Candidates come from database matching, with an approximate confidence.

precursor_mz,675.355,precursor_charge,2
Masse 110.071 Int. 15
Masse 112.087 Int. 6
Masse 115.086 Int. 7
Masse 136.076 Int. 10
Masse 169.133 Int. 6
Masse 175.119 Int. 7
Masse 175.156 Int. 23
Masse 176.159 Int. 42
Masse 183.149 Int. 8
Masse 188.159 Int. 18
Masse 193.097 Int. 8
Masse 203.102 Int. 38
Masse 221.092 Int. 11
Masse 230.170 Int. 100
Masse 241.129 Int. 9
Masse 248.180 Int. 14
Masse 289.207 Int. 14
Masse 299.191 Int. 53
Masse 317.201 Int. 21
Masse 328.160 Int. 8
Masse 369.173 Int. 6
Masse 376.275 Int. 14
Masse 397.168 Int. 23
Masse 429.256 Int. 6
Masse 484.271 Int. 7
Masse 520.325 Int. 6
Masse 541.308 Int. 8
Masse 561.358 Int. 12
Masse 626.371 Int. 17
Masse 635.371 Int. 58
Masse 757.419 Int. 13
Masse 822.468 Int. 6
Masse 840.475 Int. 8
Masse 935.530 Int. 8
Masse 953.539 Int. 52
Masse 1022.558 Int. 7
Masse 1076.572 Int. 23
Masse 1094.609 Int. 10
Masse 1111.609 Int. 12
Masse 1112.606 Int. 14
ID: [+229.1629]-S[+79.9663]PVSTRPLPS [possible]
Assignments:
m/z 230.170: intact tag
m/z 953.539: y9
m/z 203.102: y2
m/z 397.168: b1
m/z 626.371: parent-H3PO4++
m/z 757.419: y7
m/z 541.308: internal-PVSTR
m/z 935.530: y9-H2O
m/z 112.087: immonium R-NH3
m/z 369.173: a1

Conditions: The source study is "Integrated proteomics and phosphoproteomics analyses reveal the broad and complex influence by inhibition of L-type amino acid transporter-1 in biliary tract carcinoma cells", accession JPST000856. The biological material was derived from Homo sapiens. Conditions of this sample: strain: KKU-213; material: biliary tract cancer cells; extract: IMAC phosphopeptide enrichment. Protease for the digest: trypsin. Mass spectrometer: Q Exactive.